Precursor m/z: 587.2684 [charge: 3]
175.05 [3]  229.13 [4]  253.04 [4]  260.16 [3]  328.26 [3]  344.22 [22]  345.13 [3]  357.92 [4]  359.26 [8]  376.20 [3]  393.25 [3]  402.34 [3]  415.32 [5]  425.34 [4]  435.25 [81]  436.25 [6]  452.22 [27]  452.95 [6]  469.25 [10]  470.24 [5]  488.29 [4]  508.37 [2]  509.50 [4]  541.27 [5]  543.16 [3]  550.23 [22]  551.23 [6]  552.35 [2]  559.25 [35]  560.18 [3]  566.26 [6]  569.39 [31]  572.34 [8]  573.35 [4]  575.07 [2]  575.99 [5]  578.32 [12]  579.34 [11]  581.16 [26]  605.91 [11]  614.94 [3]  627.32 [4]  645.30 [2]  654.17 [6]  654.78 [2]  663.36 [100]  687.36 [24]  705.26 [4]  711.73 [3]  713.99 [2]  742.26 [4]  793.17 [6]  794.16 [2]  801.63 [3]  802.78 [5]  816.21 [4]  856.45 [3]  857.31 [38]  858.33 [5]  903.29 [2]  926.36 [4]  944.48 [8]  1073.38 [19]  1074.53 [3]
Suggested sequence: [+229.1629]-YWYDSEHDPYR, probability 0.99
Elemental formula: C79[13C]4H107N18[15N]O24; Error: -0.4 ppm; Matched intensity: 57%; Bond coverage: 7 of 10; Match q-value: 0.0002; Protein: Protein transport protein Sec16A (Sec16a, E9QAT4); Protein positions: 1306-1316; Species: Mus musculus; Neutral mass: 1758.783 Da; Order not fixed by the main ion series: W2-D4, P9-Y10
Assigned peaks:
* 175.05 = y1
* 344.22 = y5^2
* 393.25 = b1
* 435.25 = y3
* 436.25 = y3 13C
* 452.22 = y7^2
* 550.23 = y4
* 551.23 = y4 13C
* 605.91 = b7^2
* 663.36 = b8^2
* 687.36 = y5
* 857.31 = b4
* 858.33 = b4 13C
* 944.48 = b5
* 1073.38 = b6
* 1074.53 = b6 13C

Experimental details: In terms of species, the sample is from Mus musculus. The sample: material: liver; strain: Collaborative Cross inbred strains (mixed); mixed: 10 Collaborative Cross mice of both sexes plus pooled reference channel. Digestion of the proteins employed trypsin. Fragmentation by CID; spectra measured on Orbitrap Fusion Lumos. MS2 resolution: low (0.5 m/z tolerance).